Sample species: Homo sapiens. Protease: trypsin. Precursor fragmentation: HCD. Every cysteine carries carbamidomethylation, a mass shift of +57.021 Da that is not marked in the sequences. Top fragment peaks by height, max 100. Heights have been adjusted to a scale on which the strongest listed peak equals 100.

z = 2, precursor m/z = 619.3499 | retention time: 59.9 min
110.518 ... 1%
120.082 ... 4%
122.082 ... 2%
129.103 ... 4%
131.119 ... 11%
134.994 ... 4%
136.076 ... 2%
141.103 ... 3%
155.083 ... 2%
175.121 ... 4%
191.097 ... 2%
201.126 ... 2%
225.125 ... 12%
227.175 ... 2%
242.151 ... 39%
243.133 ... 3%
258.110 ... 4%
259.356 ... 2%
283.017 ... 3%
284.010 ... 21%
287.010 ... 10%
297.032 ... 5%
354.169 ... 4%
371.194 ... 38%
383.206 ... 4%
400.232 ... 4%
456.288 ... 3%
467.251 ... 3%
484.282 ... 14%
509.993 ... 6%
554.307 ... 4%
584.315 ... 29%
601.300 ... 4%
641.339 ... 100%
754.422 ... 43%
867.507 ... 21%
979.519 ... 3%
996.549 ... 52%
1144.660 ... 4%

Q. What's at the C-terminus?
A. R, that is, arginine.

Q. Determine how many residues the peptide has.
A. 11 residues.

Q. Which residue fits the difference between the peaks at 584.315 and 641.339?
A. Subtraction gives 57.024, which matches the residue mass of glycine (G) (57.021).

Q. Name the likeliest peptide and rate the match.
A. LQELLGPSPQR
Confidence in the match: 99%

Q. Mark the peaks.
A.
- int(GP), 155.08
- y1, 175.12
- b2-NH3, 225.13
- int(LL), 227.18
- b2, 242.15
- int(EL), 243.13
- int(QE), 258.11
- b3-NH3, 354.17
- b3, 371.19
- y3-NH3, 383.21
- y3, 400.23
- b4-NH3, 467.25
- b4, 484.28
- y5, 584.32
- y6, 641.34
- y7, 754.42
- y8, 867.51
- y9-NH3, 979.52
- y9, 996.55

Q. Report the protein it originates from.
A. Zinc finger protein 263 (ZNF263, O14978), residues 171 to 181.